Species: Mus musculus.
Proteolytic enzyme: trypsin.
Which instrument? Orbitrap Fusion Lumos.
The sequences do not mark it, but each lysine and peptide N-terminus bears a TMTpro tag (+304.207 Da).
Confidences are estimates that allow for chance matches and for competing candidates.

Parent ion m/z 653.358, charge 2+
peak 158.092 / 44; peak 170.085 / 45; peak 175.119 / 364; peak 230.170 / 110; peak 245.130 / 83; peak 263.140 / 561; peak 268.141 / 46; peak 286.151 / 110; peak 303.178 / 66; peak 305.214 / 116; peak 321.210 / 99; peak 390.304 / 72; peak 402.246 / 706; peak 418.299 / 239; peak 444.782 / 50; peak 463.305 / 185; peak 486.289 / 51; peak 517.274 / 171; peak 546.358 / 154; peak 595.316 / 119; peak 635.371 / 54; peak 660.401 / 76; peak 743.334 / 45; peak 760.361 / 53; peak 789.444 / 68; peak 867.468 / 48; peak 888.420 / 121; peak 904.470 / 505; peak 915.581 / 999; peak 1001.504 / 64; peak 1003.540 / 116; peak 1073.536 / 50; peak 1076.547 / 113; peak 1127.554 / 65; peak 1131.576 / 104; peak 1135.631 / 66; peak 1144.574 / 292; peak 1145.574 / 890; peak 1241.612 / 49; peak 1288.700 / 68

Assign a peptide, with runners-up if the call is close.
LQNEDVQR
Probability correct: 99%

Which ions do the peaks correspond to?
y1	175.119
y2	303.178
y3	402.246
y4	517.274
y6	760.361
y7	888.420
b1	418.299
b2	546.358
b3	660.401
b4	789.444
b5	904.470
b6	1003.540
y1-NH3	158.092
y2-NH3	286.151
y6-NH3	743.334
a1	390.304
intact tag	305.214

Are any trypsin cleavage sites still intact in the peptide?
Missed sites: 0.